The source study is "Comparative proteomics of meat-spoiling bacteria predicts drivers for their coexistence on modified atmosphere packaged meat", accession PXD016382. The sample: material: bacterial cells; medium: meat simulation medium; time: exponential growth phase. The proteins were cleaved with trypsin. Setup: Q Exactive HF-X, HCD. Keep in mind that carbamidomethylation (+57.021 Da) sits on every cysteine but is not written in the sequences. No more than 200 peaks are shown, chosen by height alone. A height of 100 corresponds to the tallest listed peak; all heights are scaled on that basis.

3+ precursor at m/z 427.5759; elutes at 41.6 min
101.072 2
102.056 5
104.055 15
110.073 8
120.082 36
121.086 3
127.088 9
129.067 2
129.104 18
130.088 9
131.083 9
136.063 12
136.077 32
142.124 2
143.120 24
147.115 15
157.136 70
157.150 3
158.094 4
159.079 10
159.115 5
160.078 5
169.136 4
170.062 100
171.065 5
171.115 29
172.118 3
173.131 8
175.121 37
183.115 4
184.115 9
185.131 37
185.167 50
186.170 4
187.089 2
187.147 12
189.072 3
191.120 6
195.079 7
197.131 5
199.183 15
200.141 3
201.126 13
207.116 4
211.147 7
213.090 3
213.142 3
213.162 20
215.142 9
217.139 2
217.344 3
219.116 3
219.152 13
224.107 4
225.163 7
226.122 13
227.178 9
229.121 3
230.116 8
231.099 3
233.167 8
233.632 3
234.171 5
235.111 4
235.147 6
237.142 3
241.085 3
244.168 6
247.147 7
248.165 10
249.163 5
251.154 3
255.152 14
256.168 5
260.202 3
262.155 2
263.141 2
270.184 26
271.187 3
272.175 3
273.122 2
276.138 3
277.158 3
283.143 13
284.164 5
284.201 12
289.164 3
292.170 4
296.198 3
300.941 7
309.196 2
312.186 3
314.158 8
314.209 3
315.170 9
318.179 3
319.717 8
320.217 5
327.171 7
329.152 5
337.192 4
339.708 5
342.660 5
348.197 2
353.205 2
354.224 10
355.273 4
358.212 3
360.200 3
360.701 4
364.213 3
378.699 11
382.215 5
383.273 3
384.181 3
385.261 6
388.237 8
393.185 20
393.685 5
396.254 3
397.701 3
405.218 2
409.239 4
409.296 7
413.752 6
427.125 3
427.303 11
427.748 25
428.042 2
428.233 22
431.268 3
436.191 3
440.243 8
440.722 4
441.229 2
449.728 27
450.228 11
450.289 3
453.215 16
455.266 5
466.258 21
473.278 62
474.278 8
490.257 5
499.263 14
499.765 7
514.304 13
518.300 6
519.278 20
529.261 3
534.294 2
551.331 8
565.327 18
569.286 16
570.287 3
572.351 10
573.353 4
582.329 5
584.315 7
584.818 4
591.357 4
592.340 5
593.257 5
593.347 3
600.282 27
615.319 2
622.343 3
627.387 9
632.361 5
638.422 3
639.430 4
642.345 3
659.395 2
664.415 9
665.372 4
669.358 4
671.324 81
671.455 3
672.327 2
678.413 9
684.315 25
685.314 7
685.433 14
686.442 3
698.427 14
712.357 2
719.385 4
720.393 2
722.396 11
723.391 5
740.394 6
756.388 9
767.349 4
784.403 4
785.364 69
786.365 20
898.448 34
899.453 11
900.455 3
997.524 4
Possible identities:
1. LGLVITDEQHR, 0.99
Molecular formula: C55H93N17O18
Precursor mass error: +13.6 ppm
Bonds covered: 9 of 10
Order taken from the database: Q9-H10
Fragment assignments: 785.364 y6, 175.121 y1, 898.448 y7, 171.115 b2, 449.728 y7++, 270.184 int. GLV, 684.315 y5, 143.120 a2, 393.185 y6++, 786.365 y6 isotope, 569.286 y4, 499.263 y8++, 284.201 b3, 450.228 y7++ isotope, 899.453 y7 isotope, 440.243 y3, 110.073 imm H, 685.314 y5 isotope, 499.765 y8++ isotope, 584.315 y10++, 342.660 y5++, 102.056 imm E, 490.257 y8-H2O++, 393.685 y6++ isotope, 767.349 y6-H2O, 355.273 a4, 584.818 y10++ isotope, 997.524 y8, 440.722 y7-H2O++, 158.094 y1-NH3, 271.187 int. GLV isotope, 383.273 b4, 384.181 y6-H2O++, 276.138 y4-H2O++, 570.287 y4 isotope, 172.118 b2 isotope, 296.198 int. VIT-H2O, 314.209 int. VIT, 900.455 y7 2nd isotope, 101.072 imm Q
Probably mixed in: EEAYILVGPHR [z=3] - 409.239 y3, 466.258 y4, 565.327 y5, 678.413 y6